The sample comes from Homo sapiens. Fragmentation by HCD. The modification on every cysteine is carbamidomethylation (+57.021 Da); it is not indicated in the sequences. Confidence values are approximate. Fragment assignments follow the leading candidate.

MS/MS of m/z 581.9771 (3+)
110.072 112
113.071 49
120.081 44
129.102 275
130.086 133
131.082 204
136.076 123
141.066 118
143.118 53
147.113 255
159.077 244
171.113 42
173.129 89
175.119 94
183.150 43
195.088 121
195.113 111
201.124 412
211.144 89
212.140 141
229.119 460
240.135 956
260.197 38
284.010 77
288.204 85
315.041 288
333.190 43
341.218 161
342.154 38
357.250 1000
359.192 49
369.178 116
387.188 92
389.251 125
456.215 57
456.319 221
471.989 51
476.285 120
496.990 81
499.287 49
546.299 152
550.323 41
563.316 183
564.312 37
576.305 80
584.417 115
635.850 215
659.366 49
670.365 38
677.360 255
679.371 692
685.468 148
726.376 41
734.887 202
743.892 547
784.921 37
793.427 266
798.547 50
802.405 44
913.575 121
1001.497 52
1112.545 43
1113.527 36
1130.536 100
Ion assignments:
147.113 → y1 +K
260.197 → y2 +L
357.250 → y3 +P
456.319 → y4 +V
584.417 → y5 +K
685.468 → y6 +T
798.547 → y7 +L
913.575 → y8 +D
550.323 → y10++ +GE
635.850 → y12++ +GN
679.371 → y13++ +S
743.892 → y14++ +E
793.427 → y15++ +V
159.077 → b2 +GT
387.188 → b4 +VE
129.102 → y1-H2O
130.086 → y1-NH3
670.365 → y13-H2O++
734.887 → y14-H2O++
784.921 → y15-NH3++
141.066 → b2-H2O
240.135 → b3-H2O
369.178 → b4-H2O
131.082 → a2
359.192 → a4
576.305 → parent-NH3+++
173.129 → int TV-CO
183.150 → int PL-CO
201.124 → int TV
211.144 → int PL
229.119 → int VE
First choice: GTVESGNGEDLTKVPLK - 99%
Calculated monoisotopic mass: 1742.9050 Da
Precursor mass error: +2.5 ppm
Matched intensity: 71%